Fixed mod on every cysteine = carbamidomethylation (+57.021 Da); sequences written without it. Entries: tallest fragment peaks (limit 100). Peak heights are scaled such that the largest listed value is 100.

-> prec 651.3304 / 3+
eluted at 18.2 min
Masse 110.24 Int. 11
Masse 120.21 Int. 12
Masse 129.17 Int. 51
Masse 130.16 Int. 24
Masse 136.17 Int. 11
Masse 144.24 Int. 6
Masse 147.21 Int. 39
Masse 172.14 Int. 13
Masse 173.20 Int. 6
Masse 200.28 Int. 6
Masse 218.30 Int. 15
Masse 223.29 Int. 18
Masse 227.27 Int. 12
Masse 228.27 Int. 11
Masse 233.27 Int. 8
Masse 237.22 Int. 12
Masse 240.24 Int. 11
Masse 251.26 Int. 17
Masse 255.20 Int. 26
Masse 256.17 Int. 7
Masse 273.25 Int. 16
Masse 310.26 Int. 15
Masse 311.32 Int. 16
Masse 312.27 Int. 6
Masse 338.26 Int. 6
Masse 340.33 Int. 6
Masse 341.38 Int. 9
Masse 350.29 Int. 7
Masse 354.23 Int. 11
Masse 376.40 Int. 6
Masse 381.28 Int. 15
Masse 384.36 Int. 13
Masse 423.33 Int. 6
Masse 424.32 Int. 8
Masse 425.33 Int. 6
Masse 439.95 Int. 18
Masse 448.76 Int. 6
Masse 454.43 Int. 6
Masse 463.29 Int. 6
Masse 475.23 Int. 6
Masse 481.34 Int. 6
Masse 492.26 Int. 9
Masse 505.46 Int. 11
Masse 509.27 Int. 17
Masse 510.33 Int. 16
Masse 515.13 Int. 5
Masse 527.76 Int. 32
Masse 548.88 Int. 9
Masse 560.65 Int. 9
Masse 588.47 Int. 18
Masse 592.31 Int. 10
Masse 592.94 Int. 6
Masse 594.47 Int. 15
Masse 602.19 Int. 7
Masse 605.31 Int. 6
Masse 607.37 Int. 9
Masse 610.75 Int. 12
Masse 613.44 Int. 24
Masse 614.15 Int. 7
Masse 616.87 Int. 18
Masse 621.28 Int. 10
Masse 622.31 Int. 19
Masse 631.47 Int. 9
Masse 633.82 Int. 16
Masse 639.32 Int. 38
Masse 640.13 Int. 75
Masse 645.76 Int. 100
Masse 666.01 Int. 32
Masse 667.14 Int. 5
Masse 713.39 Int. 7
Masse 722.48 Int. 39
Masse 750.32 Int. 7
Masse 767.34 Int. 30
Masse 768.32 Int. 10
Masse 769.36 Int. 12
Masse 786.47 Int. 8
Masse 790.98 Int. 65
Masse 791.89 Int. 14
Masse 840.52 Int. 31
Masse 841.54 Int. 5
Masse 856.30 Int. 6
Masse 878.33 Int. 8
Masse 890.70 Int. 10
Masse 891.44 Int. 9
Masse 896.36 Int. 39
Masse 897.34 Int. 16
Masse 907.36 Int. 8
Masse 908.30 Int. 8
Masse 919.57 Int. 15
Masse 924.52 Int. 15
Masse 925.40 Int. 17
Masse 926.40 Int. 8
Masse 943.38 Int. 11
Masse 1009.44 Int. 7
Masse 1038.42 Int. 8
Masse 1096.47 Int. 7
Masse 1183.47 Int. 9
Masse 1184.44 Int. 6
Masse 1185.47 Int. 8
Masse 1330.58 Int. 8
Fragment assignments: 110.24 -> H immonium, 120.21 -> F immonium, 129.17 -> y1-18, 136.17 -> Y immonium, 144.24 -> a2, 147.21 -> y1, 172.14 -> b2, 200.28 -> y2-18, 218.30 -> y2, 255.20 -> b5^2 or b3-18, 273.25 -> b3, 354.23 -> b4-18, 381.28 -> y3, 384.36 -> y6^2, 448.76 -> y7^2, 463.29 -> b9-18^2, 492.26 -> b5-17 or y4-18, 505.46 -> y8^2, 509.27 -> b5, 527.76 -> y13^3, 548.88 -> y9^2, 592.31 -> y10^2, 594.47 -> y15^3 or a6, 605.31 -> b6-17, 613.44 -> y16^3, 621.28 -> y5-18, 622.31 -> b6, 639.32 -> y5, 645.76 -> precursor-18^3, 666.01 -> y11^2, 722.48 -> y12^2, 750.32 -> y6-17, 767.34 -> y6, 768.32 -> y6 M+1, 769.36 -> b7, 786.47 -> b14^2, 790.98 -> y13^2, 840.52 -> y14^2, 856.30 -> b8, 891.44 -> y15^2, 896.36 -> y7, 897.34 -> y7 M+1, 919.57 -> y16^2, 943.38 -> b9, 1009.44 -> y8, 1096.47 -> y9, 1183.47 -> y10, 1184.44 -> y10 M+1, 1185.47 -> b11, 1330.58 -> y11
Ranked matches: {"NGTVHIFSSIEKEEYAK": "confident, 99%"}
Monoisotopic mass: 1950.9687 Da; Error: +0.3 ppm; Explained intensity: 62%; Bond coverage: 15 of 16; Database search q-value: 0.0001; Protein match: FACT complex subunit Ssrp1 (Ssrp, Q05344); Location: 397-413; Order taken from the database: none

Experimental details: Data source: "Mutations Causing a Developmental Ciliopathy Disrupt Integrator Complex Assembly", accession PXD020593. The study's record names Drosophila melanogaster and Homo sapiens. Digestion enzyme: trypsin. The measurements were made on Orbitrap Fusion. Fragment m/z values are accurate only to about 0.5.